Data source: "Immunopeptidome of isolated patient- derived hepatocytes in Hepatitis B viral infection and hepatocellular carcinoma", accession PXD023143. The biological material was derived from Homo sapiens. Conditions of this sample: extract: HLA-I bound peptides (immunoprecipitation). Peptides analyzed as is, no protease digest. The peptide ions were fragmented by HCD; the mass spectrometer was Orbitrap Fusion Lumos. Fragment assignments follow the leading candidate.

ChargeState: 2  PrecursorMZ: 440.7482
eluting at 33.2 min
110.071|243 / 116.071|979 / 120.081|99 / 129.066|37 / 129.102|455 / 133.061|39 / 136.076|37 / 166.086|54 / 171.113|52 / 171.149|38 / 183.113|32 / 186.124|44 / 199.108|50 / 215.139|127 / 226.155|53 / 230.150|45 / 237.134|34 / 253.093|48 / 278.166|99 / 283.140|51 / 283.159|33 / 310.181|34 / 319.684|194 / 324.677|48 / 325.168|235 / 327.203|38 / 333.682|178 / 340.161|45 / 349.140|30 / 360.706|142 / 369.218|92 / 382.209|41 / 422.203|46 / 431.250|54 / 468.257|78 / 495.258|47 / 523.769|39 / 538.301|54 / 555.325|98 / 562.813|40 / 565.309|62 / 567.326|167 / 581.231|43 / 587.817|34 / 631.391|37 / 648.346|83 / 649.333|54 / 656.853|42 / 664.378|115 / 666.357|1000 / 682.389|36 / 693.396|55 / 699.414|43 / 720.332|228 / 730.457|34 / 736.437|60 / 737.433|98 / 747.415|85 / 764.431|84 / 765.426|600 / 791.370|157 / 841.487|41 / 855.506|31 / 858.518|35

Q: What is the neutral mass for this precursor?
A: First m/z − 1.00728, then × 2: 879.482 Da.

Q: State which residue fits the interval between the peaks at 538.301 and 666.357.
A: The gap is 128.056, which matches glutamine (Q), residue mass 128.059.

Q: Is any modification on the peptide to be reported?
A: Modifications to report: none.

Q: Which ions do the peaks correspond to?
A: {"y1 +P": 116.071, "y2 +V": 215.139, "y7": 682.389, "b2 +TP": 199.108, "b3 +K": 327.203, "b6 +GPG": 538.301, "b7 +Q": 666.357, "b7 2+": 333.682, "b8 +V": 765.426, "y4-H2O": 382.209, "b7-H2O": 648.346, "b7-NH3": 649.333, "b7-H2O 2+": 324.677, "b7-NH3 2+": 325.168, "b8-H2O": 747.415, "a2": 171.113, "a8": 737.433, "int(KG)": 186.124, "int(PK)": 226.155, "int(PGQ)": 283.140, "int(GPGQ)": 340.161, "int(PKGPGQ)": 565.309}

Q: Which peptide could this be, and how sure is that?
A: TPKGPGQVP, firm, 99%

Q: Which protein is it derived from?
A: Enhancer of mRNA-decapping protein 4 (EDC4, Q6P2E9), residues 693 to 701.